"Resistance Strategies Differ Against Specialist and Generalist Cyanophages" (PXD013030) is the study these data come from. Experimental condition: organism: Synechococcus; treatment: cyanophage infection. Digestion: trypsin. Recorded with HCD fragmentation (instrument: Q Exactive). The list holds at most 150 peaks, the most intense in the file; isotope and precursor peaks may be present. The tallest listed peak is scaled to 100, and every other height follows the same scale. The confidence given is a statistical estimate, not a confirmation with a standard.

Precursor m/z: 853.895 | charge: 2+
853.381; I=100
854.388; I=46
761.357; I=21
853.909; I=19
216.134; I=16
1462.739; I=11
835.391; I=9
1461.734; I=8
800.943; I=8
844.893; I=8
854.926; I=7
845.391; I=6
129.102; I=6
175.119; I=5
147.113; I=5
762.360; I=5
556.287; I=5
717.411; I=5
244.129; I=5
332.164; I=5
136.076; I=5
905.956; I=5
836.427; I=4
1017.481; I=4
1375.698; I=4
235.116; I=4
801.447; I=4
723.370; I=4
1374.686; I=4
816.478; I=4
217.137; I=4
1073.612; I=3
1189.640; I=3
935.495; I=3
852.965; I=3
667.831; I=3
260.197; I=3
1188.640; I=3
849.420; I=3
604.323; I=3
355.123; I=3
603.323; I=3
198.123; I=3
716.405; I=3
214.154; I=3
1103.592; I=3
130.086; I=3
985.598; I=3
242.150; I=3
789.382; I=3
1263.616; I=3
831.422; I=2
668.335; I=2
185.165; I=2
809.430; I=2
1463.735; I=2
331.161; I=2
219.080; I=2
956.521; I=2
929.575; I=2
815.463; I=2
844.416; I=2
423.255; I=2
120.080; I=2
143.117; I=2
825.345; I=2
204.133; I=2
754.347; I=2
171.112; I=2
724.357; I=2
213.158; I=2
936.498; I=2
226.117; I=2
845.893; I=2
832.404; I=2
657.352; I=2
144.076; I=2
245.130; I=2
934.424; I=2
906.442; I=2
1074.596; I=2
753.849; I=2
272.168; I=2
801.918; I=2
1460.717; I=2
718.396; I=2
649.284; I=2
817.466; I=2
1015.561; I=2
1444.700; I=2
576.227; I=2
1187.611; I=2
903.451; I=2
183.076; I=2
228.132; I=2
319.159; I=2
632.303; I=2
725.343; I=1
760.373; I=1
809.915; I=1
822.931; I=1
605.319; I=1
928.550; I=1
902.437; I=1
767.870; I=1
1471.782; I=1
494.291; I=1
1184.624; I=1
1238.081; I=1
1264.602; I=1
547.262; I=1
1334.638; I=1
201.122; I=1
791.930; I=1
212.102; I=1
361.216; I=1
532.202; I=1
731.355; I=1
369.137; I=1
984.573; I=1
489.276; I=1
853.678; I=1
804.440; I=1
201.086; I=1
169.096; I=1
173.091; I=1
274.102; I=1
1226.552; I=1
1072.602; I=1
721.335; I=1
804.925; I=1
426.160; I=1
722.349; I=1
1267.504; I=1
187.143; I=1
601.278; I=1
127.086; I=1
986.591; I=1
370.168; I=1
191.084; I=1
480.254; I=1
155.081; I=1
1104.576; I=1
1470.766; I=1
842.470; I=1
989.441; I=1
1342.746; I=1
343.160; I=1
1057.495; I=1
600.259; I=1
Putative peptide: EAGDAC[Carbamidomethyl]FNK[Carbamidomethyl]YAYLK, 0.75
Observed mass: 1705.775 Da
Fragment matches: 844.893 p-H2O²⁺, 845.391 p-H2O²⁺ M+1, 129.102 y(1)-H2O, 147.113 y(1), 136.076 imm(Y), 667.831 y(10)²⁺, 260.197 y(2), 355.123 b(4)-H2O, 1103.592 y(8), 130.086 y(1)-NH3, 789.382 y(13)²⁺, 1263.616 y(9), 668.335 y(10)²⁺ M+1, 956.521 y(7), 423.255 y(3), 120.080 imm(F), 754.347 y(12)²⁺ M+1, 845.893 p-H2O²⁺ M+2, 657.352 y(5), 753.849 y(12)²⁺, 183.076 b(2)-H2O, 632.303 y(9)²⁺, 725.343 y(11)²⁺, 494.291 y(4), 1334.638 y(10), 201.086 b(2), 173.091 a(2), 426.160 b(5)-H2O, 1267.504 b(11)-NH3, 842.470 y(6)